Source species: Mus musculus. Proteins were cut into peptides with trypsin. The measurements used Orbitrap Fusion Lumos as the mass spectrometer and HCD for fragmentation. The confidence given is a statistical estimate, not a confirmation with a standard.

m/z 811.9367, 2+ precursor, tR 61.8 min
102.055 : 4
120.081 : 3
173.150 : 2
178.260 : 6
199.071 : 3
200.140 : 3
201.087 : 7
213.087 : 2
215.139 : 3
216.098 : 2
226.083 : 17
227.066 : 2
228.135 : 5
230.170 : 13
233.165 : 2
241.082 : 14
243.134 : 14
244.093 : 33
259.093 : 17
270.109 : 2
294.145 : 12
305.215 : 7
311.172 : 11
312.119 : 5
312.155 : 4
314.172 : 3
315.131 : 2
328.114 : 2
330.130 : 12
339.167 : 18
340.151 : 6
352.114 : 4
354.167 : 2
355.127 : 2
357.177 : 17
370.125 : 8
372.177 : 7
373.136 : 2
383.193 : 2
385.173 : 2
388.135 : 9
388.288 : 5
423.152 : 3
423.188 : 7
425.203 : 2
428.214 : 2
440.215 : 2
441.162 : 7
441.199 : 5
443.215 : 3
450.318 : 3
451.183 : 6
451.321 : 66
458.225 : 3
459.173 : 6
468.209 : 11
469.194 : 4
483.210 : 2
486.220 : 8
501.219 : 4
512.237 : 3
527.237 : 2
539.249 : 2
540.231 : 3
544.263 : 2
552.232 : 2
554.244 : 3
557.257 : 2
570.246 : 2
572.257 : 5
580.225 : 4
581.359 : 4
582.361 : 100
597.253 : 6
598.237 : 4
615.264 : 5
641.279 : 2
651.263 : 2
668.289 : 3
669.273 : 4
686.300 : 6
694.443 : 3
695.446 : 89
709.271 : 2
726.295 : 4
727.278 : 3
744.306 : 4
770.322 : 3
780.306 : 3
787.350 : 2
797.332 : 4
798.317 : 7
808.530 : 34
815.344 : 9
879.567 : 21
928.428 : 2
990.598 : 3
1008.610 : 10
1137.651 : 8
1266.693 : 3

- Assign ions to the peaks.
  451.321 -> y1 +K(tmtpro); 582.361 -> y2 +M; 695.446 -> y3 +I; 808.530 -> y4 +I; 879.567 -> y5 +A; 1008.610 -> y6 +E; 1137.651 -> y7 +E; 1266.693 -> y8 +E; 244.093 -> b2 +EN; 357.177 -> b3 +L; 486.220 -> b4 +E; 615.264 -> b5 +E; 744.306 -> b6 +E; 815.344 -> b7 +A; 928.428 -> b8 +I; 990.598 -> y6-H2O; 226.083 -> b2-H2O; 227.066 -> b2-NH3; 339.167 -> b3-H2O; 340.151 -> b3-NH3; 468.209 -> b4-H2O; 469.194 -> b4-NH3; 597.253 -> b5-H2O; 598.237 -> b5-NH3; 726.295 -> b6-H2O; 727.278 -> b6-NH3; 797.332 -> b7-H2O; 798.317 -> b7-NH3; 102.055 -> a1; 216.098 -> a2; 458.225 -> a4; 787.350 -> a7; 200.140 -> internal-NL-CO; 201.087 -> internal-EA; 215.139 -> internal-LE-CO; 228.135 -> internal-NL; 241.082 -> internal-EE-H2O; 243.134 -> internal-LE; 259.093 -> internal-EE; 312.119 -> internal-EEA-H2O; 314.172 -> internal-EAI; 330.130 -> internal-EEA; 354.167 -> internal-LEE-H2O; 370.125 -> internal-EEE-H2O; 372.177 -> internal-LEE; 388.135 -> internal-EEE; 443.215 -> internal-EEAI; 459.173 -> internal-EEEA; 501.219 -> internal-LEEE; 305.215 -> tag ion

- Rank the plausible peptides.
  ENLEEEAIIMK(tmtpro)
Certainty: 99%
Alternatives: none in contention

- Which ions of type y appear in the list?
  y1, y2, y3, y4, y5, y6, y7 and y8.

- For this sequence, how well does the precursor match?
  The error is +1.9 ppm relative to the theoretical m/z of 811.9352.

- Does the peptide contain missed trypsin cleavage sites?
  There are none.